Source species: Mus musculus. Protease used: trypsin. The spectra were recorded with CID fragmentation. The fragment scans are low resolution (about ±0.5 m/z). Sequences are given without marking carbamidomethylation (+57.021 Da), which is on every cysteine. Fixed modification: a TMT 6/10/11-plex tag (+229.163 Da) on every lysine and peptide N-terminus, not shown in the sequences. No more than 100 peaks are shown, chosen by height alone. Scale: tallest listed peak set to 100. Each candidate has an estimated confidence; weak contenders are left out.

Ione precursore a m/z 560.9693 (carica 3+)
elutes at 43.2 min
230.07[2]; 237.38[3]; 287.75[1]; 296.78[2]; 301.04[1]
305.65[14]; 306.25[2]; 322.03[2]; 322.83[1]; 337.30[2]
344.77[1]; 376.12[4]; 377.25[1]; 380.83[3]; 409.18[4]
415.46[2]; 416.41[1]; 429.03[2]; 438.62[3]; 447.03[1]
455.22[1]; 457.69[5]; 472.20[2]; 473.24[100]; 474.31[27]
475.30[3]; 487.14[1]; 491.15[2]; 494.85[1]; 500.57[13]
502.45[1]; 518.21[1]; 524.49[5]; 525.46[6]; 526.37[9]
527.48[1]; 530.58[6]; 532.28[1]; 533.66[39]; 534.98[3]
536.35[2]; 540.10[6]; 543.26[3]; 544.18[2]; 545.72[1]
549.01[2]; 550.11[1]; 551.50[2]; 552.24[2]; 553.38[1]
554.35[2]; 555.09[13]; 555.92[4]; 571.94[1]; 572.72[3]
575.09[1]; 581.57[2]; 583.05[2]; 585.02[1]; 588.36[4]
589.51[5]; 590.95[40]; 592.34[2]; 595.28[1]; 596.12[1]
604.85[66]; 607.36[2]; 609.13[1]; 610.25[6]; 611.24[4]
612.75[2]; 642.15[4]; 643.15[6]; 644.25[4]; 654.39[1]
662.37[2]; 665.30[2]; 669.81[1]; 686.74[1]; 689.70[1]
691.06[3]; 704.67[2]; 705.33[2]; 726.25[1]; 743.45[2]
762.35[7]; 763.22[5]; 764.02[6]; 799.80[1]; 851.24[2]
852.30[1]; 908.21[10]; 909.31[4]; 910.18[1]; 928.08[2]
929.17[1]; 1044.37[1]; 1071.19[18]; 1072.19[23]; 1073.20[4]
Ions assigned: 473.24 y2, 604.85 b8++, 474.31 y2 isotope, 1071.19 b7, 305.65 y3++, 555.09 precursor-H2O+++, 908.21 b6, 526.37 b3-H2O, 610.25 y3, 376.12 y1, 909.31 b6 isotope, 592.34 y3-H2O, 612.75 y8++, 536.35 b7++, 377.25 y1 isotope, 527.48 b3-H2O isotope
Best candidate: NISFCGYHPK
Confidence: 99%
Chemical formula: C71[13C]8H119N17[15N]2O19S
Calculated monoisotopic mass: 1679.8859 Da
Organism: Mus musculus
Neutral mass: 1679.886 Da
Order not shown by the fragments: N1-I2, S3-G6